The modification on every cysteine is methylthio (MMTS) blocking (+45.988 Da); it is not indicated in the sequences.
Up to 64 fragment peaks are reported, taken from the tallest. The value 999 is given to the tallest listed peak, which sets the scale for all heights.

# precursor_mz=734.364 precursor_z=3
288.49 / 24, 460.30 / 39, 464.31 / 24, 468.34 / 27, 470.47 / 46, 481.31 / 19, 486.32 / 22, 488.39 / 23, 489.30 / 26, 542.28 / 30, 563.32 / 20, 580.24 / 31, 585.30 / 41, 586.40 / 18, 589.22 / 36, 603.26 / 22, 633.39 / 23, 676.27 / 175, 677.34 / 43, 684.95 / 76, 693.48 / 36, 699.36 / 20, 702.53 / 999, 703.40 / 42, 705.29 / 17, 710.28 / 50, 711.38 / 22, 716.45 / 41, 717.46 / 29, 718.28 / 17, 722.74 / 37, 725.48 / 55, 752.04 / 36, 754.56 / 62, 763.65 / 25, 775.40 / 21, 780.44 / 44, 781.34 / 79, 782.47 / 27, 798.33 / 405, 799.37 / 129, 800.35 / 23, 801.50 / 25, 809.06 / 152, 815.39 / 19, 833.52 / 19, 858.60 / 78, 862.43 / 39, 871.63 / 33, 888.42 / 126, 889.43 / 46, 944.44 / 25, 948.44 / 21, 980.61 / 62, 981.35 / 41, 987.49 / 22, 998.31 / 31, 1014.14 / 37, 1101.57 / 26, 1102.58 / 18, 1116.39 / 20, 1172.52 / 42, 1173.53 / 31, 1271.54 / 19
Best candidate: EEQVVNVPPFAESVSEGDIR
Confidence: firm, 99%
Chemical formula: C95H149N25O35 | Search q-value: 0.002 | Organism: Bemisia tabaci | Observed mass: 2200.070 Da | Stretches of unproven order: E1-V4, P8-E12, G17-I19
Peaks accounted for: 460.30 -> y4, 486.32 -> b4, 585.30 -> b5, 586.40 -> b5 isotope, 589.22 -> y5, 676.27 -> y6, 677.34 -> y6 isotope, 699.36 -> b6, 702.53 -> y13++, 752.04 -> y14++, 775.40 -> y7, 780.44 -> b7-H2O, 781.34 -> b7-NH3, 782.47 -> b7-NH3 isotope, 798.33 -> b7, 799.37 -> b7 isotope, 809.06 -> y15++, 858.60 -> y16++, 862.43 -> y8, 1014.14 -> b19++

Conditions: The biological source of the sample is Bemisia tabaci. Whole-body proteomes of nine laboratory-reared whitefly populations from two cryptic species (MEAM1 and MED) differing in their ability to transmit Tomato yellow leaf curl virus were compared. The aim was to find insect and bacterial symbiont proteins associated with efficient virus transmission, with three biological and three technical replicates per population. Experimental condition: material: whole adult insects; medium: cotton seedlings. For digestion, trypsin was used. For these measurements the instrument was LTQ Orbitrap Velos. MS2 resolution: low (0.5 m/z tolerance).